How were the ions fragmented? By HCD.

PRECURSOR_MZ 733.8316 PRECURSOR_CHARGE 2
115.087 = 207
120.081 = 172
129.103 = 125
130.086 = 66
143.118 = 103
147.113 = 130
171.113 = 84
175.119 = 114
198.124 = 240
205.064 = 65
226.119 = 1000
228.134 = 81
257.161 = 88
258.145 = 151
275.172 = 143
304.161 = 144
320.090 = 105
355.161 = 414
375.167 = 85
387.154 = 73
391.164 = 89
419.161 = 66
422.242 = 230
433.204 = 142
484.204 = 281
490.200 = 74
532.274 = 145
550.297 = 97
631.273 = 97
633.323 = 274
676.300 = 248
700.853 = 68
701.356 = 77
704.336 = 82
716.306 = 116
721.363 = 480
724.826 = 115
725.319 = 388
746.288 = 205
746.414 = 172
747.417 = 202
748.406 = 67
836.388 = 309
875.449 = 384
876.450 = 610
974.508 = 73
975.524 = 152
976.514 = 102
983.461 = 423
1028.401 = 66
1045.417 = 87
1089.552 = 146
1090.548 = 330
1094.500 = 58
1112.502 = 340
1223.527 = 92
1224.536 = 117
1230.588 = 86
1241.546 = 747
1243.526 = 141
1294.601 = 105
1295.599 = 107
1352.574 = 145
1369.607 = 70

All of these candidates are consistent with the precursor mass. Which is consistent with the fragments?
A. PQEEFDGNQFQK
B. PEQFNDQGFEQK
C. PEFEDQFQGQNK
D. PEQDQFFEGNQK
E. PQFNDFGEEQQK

Choice A (PQEEFDGNQFQK). The counts of b and y ions that match are 15 for A, 5 for B, 4 for C, 5 for D and 7 for E.

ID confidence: almost certain
Annotation:
226.119 b2
1241.546 y10
721.363 y6
983.461 y8
355.161 b3
725.319 precursor-17^2
1112.502 y9
836.388 y7
484.204 b4
676.300 y11-18^2
198.124 a2
422.242 y3
120.081 imm(F)
258.145 y2-17
1352.574 y11-17
275.172 y2
147.113 y1
129.103 y1-18
1224.536 y10-18 iso1
724.826 precursor-18^2
631.273 b5
550.297 y4
1223.527 y10-18
257.161 y2-18
1045.417 b9
704.336 y6-17
387.154 internal QEE
1369.607 y11
1028.401 b9-17
130.086 y1-17
1094.500 y9-18